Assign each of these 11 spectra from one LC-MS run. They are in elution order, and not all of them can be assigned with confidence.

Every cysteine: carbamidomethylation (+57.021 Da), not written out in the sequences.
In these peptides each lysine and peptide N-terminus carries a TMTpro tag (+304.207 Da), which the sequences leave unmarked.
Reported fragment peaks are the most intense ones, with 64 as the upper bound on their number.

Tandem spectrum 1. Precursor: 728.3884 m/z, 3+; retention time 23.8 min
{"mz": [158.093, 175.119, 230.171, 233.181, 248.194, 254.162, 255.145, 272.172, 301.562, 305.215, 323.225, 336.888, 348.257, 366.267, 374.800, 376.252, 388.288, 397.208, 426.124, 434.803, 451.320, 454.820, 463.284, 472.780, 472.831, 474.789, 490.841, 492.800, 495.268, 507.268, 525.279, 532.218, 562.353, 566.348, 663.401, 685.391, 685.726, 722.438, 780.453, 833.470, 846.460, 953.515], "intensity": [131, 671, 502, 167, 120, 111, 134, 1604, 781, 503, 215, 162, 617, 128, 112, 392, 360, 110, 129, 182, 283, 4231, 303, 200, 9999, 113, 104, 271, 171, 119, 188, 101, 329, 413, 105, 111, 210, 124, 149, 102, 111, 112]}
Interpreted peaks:
- y_1, 175.119
- y_2, 272.172
- b_1, 376.252
- b_2, 463.284
- b_3, 562.353
- b_4, 663.401
- y_1-NH3, 158.093
- y_2-H2O, 254.162
- y_2-NH3, 255.145
- y_5-H3PO4, 525.279
- b_6-H2O, 833.470
- a_1, 348.257
- tag ion, 305.215
Plausible peptides:
1) ASVTSTSTSKPSS[+79.9663]PR as its M+2 isotope, probability 70%
2) ASVTS[+79.9663]TSTSKPSSPR as its M+2 isotope, probability 5%

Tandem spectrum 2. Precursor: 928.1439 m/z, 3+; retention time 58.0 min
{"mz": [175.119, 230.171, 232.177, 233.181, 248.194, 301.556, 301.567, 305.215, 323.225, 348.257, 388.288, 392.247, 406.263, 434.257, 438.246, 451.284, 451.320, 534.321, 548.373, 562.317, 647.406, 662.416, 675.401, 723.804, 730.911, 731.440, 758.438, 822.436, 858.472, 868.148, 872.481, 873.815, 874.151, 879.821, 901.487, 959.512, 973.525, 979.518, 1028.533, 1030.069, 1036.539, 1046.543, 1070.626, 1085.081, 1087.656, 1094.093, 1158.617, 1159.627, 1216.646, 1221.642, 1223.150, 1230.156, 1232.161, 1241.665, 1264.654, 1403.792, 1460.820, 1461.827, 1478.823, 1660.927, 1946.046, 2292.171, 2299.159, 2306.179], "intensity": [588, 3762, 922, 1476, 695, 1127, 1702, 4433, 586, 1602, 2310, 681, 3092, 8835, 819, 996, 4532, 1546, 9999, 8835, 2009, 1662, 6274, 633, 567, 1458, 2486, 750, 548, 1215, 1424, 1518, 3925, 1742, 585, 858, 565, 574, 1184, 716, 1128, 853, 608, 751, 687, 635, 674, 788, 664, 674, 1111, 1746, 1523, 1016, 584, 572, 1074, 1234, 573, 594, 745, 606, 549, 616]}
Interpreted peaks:
- y_1, 451.320
- y_2, 548.373
- y_3, 662.416
- b_1, 434.257
- b_2, 562.317
- b_3, 675.401
- b_4, 822.436
- y_4-H3PO4, 731.440
- y_7-H3PO4, 1087.656
- y_11-H3PO4, 1403.792
- y_12-H3PO4, 1460.820
- y_12-H3PO4²⁺, 730.911
- y_14-H3PO4, 1660.927
- b_4-CH4SO, 758.438
- b_5-CH4SO, 872.481
- b_6-CH4SO, 959.512
- b_7-CH4SO, 1046.543
- b_8-CH4SO, 1159.627
- b_9-CH4SO, 1216.646
- a_1, 406.263
- a_2, 534.321
- a_3, 647.406
- tag ion, 305.215
- y_12-H3PO4+i, 1461.827
Plausible peptides:
1) EQLM[+15.9949]NSSLGSGTASLRS[+79.9663]NPK as its M+1 isotope, probability 85%
2) EQLM[+15.9949]NSSLGSGTAS[+79.9663]LRSNPK as its M+1 isotope, probability 5%
Stretches of unproven order: N5-S17

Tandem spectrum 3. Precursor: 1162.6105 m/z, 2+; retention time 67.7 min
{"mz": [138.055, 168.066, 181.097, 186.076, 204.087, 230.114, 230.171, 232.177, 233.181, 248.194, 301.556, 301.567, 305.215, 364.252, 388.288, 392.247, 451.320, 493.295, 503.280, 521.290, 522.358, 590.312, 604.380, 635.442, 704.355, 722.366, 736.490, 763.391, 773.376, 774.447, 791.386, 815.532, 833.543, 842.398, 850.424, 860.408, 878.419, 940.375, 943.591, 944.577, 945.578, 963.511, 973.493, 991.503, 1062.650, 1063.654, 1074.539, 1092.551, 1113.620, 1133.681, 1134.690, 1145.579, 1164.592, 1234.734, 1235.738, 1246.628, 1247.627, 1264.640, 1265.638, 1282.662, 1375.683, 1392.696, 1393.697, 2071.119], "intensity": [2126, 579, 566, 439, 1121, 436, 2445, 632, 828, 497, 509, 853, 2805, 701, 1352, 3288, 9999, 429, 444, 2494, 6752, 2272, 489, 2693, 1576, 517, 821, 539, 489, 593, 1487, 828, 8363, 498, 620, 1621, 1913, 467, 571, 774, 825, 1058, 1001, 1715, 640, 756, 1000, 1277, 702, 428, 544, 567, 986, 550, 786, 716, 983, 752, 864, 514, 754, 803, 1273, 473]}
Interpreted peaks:
- y_1, 451.320
- y_2, 522.358
- y_3, 635.442
- y_4, 736.490
- y_5, 833.543
- y_7, 1062.650
- y_8, 1133.681
- y_9, 1234.734
- b_1, 392.247
- b_2, 521.290
- b_4, 722.366
- y_5-H2O, 815.532
- y_6-H2O, 943.591
- y_6-NH3, 944.577
- b_2-H2O, 503.280
- b_3-H2O, 590.312
- b_4-H2O, 704.355
- b_5-H3PO4, 791.386
- b_6-H3PO4, 878.419
- b_7-H3PO4, 991.503
- b_8-H3PO4, 1092.551
- b_10-H3PO4, 1264.640
- b_11-H3PO4, 1392.696
- a_1, 364.252
- a_2, 493.295
- TQ internal, 230.114
- tag ion, 305.215
- y_6-NH3+i, 945.578
- y_7+i, 1063.654
- y_8+i, 1134.690
- y_9+i, 1235.738
- b_10-H3PO4+i, 1265.638
- b_11-H3PO4+i, 1393.697
Plausible peptides:
1) SESNS[+79.9663]SITATQPTLAK as its M+1 isotope, probability 65%
2) SESNSS[+79.9663]ITATQPTLAK as its M+1 isotope, probability 25%
3) SES[+79.9663]NSSITATQPTLAK as its M+1 isotope, probability 5%

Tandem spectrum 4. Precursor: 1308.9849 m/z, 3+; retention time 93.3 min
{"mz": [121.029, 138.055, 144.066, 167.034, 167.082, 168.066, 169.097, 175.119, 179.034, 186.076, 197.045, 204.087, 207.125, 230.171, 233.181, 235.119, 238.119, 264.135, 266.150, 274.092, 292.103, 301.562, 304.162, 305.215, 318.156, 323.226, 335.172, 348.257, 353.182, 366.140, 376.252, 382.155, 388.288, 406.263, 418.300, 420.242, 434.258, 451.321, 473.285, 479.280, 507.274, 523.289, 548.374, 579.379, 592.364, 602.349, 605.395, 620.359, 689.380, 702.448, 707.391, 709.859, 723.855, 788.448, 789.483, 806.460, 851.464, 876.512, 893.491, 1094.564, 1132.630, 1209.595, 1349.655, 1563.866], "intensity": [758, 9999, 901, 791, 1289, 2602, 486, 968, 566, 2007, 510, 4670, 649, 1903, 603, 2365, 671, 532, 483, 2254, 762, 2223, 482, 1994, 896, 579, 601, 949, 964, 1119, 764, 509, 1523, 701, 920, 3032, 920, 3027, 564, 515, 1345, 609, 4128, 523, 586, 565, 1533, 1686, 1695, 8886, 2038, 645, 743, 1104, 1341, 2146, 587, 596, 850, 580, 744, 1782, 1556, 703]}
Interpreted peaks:
- y_1, 451.321
- y_2, 548.374
- y_3, 605.395
- y_4, 702.448
- y_5, 789.483
- y_6, 876.512
- y_9, 1132.630
- b_1, 420.242
- b_2, 507.274
- b_3, 620.359
- b_4, 707.391
- b_5, 806.460
- b_6, 893.491
- b_8, 1094.564
- b_9, 1209.595
- b_3-H2O, 602.349
- b_4-H2O, 689.380
- b_5-H2O, 788.448
- b_11-H3PO4, 1349.655
- a_2, 479.280
- a_3, 592.364
- PA internal, 169.097
- PH-CO internal, 207.125
- PH internal, 235.119
- PPA internal, 266.150
- PPAS internal, 353.182
- PHM[+15.9949] internal, 382.155
- PPASVA internal, 523.289
- tag ion, 305.215
Plausible peptides:
1) DSLSVSSNDAS[+79.9663]PPASVASLQPHM[+15.9949]IGAQSSPGPK as its M+1 isotope, probability 90%
Stretches of unproven order: S7-N8, A10-I24, G25-Q27

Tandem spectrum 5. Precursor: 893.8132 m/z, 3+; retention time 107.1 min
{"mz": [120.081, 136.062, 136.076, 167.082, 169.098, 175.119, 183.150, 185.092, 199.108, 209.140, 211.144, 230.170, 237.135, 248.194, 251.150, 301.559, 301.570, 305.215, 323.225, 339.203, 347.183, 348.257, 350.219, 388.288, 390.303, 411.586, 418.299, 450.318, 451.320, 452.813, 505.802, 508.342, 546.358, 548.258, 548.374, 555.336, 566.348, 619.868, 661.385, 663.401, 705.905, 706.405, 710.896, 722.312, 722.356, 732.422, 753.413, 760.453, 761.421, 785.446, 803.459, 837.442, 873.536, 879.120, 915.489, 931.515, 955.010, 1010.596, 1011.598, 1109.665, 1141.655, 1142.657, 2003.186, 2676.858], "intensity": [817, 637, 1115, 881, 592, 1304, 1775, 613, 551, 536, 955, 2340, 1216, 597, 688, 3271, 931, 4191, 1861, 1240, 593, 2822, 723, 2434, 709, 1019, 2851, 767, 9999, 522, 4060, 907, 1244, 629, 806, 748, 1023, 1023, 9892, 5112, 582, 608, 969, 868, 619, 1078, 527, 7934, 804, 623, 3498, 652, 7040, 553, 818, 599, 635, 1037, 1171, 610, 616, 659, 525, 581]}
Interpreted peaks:
- y_1, 451.320
- y_2, 566.348
- y_3, 663.401
- b_1, 418.299
- b_2, 546.358
- b_3, 661.385
- b_4, 760.453
- b_5, 873.536
- b_6, 1010.596
- b_6²⁺, 505.802
- b_7, 1109.665
- b_7²⁺, 555.336
- y_4-H3PO4, 732.422
- y_5-H3PO4, 803.459
- y_6-H3PO4, 931.515
- y_8-H3PO4, 1141.655
- b_11-H2O²⁺, 710.896
- a_1, 390.303
- SP-H2O internal, 167.082
- PL-CO internal, 183.150
- SP internal, 185.092
- HV-CO internal, 209.140
- PL internal, 211.144
- HV internal, 237.135
- IH internal, 251.150
- PLQ internal, 339.203
- VIH internal, 350.219
- tag ion, 305.215
- b_6+i, 1011.598
- y_8-H3PO4+i, 1142.657
Plausible peptides:
1) LQDVIHVQGGSPLQAS[+79.9663]PDK as its M+2 isotope, probability 98%
Stretches of unproven order: Q8-S16

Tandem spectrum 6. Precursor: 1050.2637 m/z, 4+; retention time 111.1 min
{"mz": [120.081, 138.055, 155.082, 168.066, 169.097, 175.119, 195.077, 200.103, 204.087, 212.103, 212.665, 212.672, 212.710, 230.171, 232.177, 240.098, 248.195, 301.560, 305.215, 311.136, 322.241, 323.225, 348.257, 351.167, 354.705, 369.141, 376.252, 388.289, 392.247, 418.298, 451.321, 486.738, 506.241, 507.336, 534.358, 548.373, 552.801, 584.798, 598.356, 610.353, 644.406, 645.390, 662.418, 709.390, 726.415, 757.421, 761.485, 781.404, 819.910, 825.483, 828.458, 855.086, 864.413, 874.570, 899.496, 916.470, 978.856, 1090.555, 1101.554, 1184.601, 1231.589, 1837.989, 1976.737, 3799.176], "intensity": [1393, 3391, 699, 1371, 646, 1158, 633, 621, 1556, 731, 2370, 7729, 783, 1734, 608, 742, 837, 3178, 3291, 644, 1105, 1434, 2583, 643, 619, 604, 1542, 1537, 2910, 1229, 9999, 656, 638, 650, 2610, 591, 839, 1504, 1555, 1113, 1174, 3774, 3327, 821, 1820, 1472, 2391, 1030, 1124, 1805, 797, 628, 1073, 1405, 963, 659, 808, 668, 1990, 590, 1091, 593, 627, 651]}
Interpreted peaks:
- y_1, 451.321
- y_2, 598.356
- y_3, 726.415
- y_4, 825.483
- y_19²⁺, 1231.589
- b_1, 376.252
- b_3, 610.353
- b_4, 757.421
- b_5, 828.458
- b_6, 899.496
- b_8, 1101.554
- y_2-CH4SO, 534.358
- y_3-CH4SO, 662.418
- y_3-NH3, 709.390
- y_4-CH4SO, 761.485
- y_5-CH4SO, 874.570
- a_1, 348.257
- imm(F), 120.081
- tag ion, 305.215
Plausible peptides:
1) ASFFAASDENHRPLSAASNS[+79.9663]DQLEEQALVQM[+15.9949]K as its M+2 isotope, probability 20%
2) ASFFAASDENHRPLS[+79.9663]AASNSDQLEEQALVQM[+15.9949]K as its M+2 isotope, probability 15%
3) ASFFAASDENHRPLSAAS[+79.9663]NSDQLEEQALVQM[+15.9949]K as its M+2 isotope, probability 15%
4) ASFFAAS[+79.9663]DENHRPLSAASNSDQLEEQALVQM[+15.9949]K as its M+2 isotope, probability 15%

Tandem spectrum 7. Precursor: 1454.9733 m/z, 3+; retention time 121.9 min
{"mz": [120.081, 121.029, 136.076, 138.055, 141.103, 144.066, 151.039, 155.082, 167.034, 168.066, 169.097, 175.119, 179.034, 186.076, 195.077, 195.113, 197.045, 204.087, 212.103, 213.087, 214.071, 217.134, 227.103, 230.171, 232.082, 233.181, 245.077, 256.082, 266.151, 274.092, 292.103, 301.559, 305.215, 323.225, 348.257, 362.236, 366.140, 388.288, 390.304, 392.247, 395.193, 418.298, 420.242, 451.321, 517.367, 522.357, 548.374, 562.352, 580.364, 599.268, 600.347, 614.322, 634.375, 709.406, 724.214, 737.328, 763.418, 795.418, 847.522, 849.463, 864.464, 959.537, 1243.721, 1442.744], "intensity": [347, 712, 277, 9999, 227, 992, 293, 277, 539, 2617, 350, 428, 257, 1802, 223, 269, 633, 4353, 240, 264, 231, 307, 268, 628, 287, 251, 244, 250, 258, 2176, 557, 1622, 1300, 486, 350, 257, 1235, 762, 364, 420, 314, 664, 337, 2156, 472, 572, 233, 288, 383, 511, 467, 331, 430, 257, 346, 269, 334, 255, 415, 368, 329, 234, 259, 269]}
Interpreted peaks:
- y_1, 451.321
- y_2, 580.364
- y_3, 709.406
- b_1, 392.247
- b_3, 634.375
- b_4, 763.418
- b_5, 864.464
- b_10, 1442.744
- y_2-H2O, 562.352
- y_5-H3PO4, 849.463
- b_6-H2O, 959.537
- tag ion, 305.215
Plausible peptides:
1) SLEETLHNVDLS[+79.9663]S[+79.9663]DDELPRDEEALEDS[+79.9663]AEEK, probability 65%

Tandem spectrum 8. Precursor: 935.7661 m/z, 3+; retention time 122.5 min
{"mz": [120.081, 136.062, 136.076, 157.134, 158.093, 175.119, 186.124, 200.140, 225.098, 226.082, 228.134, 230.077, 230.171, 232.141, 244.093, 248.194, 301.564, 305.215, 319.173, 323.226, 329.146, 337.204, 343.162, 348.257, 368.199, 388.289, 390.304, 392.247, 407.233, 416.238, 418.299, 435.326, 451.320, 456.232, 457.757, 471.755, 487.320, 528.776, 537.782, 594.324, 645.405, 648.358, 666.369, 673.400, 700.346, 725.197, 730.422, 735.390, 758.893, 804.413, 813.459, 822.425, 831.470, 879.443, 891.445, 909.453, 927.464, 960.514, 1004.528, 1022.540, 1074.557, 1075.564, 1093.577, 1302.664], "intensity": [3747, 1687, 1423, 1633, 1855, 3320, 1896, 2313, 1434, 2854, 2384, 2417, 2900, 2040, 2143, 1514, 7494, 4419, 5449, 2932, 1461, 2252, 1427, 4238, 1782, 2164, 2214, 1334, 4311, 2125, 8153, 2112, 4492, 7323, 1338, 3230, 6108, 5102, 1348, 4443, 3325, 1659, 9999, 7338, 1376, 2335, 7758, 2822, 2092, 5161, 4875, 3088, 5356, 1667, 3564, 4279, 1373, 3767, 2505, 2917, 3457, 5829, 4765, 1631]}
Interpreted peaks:
- y_1, 175.119
- y_2, 232.141
- y_3, 319.173
- y_4, 456.232
- y_6, 666.369
- b_1, 418.299
- y_1-NH3, 158.093
- y_6-H2O, 648.358
- y_7-H3PO4, 735.390
- y_7-H3PO4²⁺, 368.199
- y_8-H3PO4, 822.425
- y_9-H3PO4, 909.453
- y_10-H3PO4, 1022.540
- y_11-H3PO4, 1093.577
- b_2-H3PO4, 487.320
- b_3-H3PO4, 673.400
- b_4-H3PO4, 730.422
- b_5-H3PO4, 831.470
- b_6-H3PO4, 960.514
- b_7-H3PO4, 1074.557
- b_9-H3PO4, 1302.664
- a_1, 390.304
- NL-CO internal, 200.140
- HS internal, 225.098
- EN-H2O internal, 226.082
- NL internal, 228.134
- DN internal, 230.077
- EN internal, 244.093
- DNV internal, 329.146
- NLD internal, 343.162
- tag ion, 305.215
- b_7-H3PO4+i, 1075.564
Plausible peptides:
1) LS[+79.9663]WGTENLDNVALSSS[+79.9663]PIHSGR as its M+1 isotope, probability 90%
Stretches of unproven order: S2-S16, P17-I18

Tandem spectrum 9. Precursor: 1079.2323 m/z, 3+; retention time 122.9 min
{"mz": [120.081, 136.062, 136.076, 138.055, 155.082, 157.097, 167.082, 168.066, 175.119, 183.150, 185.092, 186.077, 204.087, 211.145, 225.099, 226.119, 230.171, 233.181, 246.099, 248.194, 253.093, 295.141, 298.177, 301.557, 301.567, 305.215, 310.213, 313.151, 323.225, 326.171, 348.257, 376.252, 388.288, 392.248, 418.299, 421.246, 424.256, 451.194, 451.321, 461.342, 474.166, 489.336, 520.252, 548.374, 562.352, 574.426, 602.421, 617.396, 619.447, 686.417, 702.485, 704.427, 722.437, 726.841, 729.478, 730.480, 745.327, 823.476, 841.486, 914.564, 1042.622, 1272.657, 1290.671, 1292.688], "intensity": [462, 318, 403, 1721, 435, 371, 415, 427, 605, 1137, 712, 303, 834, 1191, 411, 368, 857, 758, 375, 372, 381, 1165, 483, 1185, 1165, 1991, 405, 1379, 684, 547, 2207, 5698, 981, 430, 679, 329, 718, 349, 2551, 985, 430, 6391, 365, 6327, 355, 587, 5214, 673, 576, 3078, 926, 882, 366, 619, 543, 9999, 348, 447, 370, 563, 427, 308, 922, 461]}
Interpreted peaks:
- y_1, 451.321
- y_2, 548.374
- b_1, 376.252
- b_2, 489.336
- b_3, 602.421
- b_4, 730.480
- b_6, 914.564
- b_7, 1042.622
- y_3-H3PO4, 617.396
- y_4-H3PO4, 704.427
- y_5-H3PO4, 841.486
- y_5-H3PO4²⁺, 421.246
- b_9-NH3, 1272.657
- a_1, 348.257
- a_2, 461.342
- a_3, 574.426
- a_4, 702.485
- GP internal, 155.082
- PS-CO internal, 157.097
- PS-H2O internal, 167.082
- PL-CO internal, 183.150
- PS internal, 185.092
- PL internal, 211.145
- HS internal, 225.099
- QP internal, 226.119
- DH internal, 253.093
- QPS-H2O internal, 295.141
- SPL internal, 298.177
- PLV internal, 310.213
- QPS internal, 313.151
- PLD internal, 326.171
- PLVN internal, 424.256
- tag ion, 305.215
Plausible peptides:
1) ALIQPSQCSPLVNISGPLDHSS[+79.9663]PK as its M+2 isotope, probability 80%

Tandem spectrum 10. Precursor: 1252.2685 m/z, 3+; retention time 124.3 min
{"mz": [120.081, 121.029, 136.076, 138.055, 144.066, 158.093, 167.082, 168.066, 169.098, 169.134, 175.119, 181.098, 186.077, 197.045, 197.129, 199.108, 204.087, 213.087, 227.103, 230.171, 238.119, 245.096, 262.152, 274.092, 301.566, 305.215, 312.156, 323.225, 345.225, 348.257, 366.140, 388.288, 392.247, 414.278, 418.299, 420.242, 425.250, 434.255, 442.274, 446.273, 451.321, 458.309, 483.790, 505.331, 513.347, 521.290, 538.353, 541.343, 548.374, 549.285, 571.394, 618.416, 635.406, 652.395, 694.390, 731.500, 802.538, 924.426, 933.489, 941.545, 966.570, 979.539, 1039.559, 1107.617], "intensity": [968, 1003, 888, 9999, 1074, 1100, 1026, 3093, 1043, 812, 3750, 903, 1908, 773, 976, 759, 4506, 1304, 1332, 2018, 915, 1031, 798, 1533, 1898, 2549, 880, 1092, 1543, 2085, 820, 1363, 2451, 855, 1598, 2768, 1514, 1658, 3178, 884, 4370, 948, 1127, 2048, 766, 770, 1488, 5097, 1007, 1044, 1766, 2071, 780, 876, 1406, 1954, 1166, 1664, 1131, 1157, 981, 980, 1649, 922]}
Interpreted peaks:
- y_1, 175.119
- y_2, 262.152
- y_4, 446.273
- y_6, 694.390
- y_9, 1039.559
- b_1, 442.274
- b_2, 541.343
- b_6²⁺, 434.255
- b_7, 966.570
- b_7²⁺, 483.790
- y_1-NH3, 158.093
- b_6-H2O²⁺, 425.250
- a_1, 414.278
- a_2, 513.347
- imm(F), 120.081
- tag ion, 305.215
Plausible peptides:
1) HVPASAVVSSAM[+15.9949]NSAPVLGTS[+79.9663]PSS[+79.9663]PTFTFALSR as its M+1 isotope, probability 15%
2) HVPASAVVSS[+79.9663]AM[+15.9949]NSAPVLGTSPSS[+79.9663]PTFTFALSR as its M+1 isotope, probability 10%
3) HVPASAVVS[+79.9663]SAM[+15.9949]NSAPVLGTSPSS[+79.9663]PTFTFALSR as its M+1 isotope, probability 10%
4) HVPASAVVSSAM[+15.9949]NSAPVLGTSPS[+79.9663]S[+79.9663]PTFTFALSR as its M+1 isotope, probability 5%

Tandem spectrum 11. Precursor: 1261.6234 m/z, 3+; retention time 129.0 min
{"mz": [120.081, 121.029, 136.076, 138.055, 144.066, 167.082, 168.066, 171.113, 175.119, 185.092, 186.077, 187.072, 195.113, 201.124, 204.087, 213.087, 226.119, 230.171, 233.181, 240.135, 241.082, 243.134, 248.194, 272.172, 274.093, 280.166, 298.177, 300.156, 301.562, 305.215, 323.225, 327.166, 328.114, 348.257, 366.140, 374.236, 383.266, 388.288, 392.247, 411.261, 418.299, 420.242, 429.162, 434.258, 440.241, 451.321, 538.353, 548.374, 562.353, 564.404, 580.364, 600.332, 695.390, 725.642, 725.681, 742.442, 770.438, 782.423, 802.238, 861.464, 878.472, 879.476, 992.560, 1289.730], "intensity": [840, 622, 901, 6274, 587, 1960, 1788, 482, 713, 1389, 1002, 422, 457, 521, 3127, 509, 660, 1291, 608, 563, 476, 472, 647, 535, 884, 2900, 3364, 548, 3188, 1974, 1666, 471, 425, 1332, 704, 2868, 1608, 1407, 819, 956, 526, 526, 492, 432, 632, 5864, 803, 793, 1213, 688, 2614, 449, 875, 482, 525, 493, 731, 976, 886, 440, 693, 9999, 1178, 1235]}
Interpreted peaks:
- y_1, 451.321
- y_2, 580.364
- y_3, 695.390
- y_4, 782.423
- y_5, 879.476
- y_5²⁺, 440.241
- y_6, 992.560
- y_9, 1289.730
- b_1, 392.247
- y_2-H2O, 562.353
- y_5-H2O, 861.464
- b_3-NH3, 600.332
- b_5-NH3, 770.438
- IPS-H2O internal, 280.166
- IPS internal, 298.177
- LGE internal, 300.156
- IPSL internal, 411.261
- PSDE internal, 429.162
- imm(Y), 136.076
- tag ion, 305.215
Plausible peptides:
1) SPQGLS[+79.9663]DTGYSSDGISGSLGEIPSLIPSDEK as its M+1 isotope, probability 45%
2) SPQGLSDT[+79.9663]GYSSDGISGSLGEIPSLIPSDEK as its M+1 isotope, probability 10%
3) SPQ[+0.9840]GLS[+79.9663]DTGYSSDGISGSLGEIPSLIPSDEK, probability 10%
4) SPQGLSDTGY[+79.9663]SSDGISGSLGEIPSLIPSDEK as its M+1 isotope, probability 5%

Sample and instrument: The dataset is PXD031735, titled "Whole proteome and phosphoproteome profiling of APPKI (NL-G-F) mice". Species of origin: Mus musculus. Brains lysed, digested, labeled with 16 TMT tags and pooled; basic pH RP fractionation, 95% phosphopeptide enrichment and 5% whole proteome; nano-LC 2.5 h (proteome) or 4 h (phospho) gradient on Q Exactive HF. Sample details: material: brain. Proteins were cut into peptides with trypsin. Precursors were fragmented using HCD; instrument: Q Exactive HF.